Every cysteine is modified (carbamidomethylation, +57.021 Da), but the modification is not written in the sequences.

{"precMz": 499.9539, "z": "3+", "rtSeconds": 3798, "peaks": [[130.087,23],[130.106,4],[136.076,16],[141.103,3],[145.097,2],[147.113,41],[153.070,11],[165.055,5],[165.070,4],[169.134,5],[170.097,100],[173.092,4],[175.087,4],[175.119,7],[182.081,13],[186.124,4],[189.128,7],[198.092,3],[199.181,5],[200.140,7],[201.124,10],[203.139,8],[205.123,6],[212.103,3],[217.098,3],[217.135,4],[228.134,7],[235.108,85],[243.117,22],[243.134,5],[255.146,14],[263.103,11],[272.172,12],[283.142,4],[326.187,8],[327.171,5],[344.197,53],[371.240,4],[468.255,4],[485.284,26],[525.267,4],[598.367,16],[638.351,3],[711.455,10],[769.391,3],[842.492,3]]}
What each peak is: y1 175.119, y3^2 186.124, b3-18 212.103, y2-17 255.146, y2 272.172, b4-18 283.142, y3 371.240, y4-17 468.255, y4 485.284, b6-18 525.267, y5 598.367, b7-18 638.351, y6 711.455, b8-18 769.391, y7 842.492
Leading candidate: GATALELMLINVPR - very strong, 99%
PTMs: none; Chemical formula: C66H116N18O19S; Error: +0.9 ppm; Explained intensity: 19%; Bonds covered: 7 of 13; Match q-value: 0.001; Protein: Coagulation factor VII (F7, F7ABW7); Position in protein: 331-344

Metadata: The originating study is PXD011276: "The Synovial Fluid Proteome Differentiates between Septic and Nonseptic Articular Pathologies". The specimen is from Equus caballus. Sample details: material: synovial fluid; health: osteoarthritis; extract: ProteoMiner low-abundance protein enrichment, on-bead tryptic digest. Cleavage enzyme: trypsin. MS used: Q Exactive.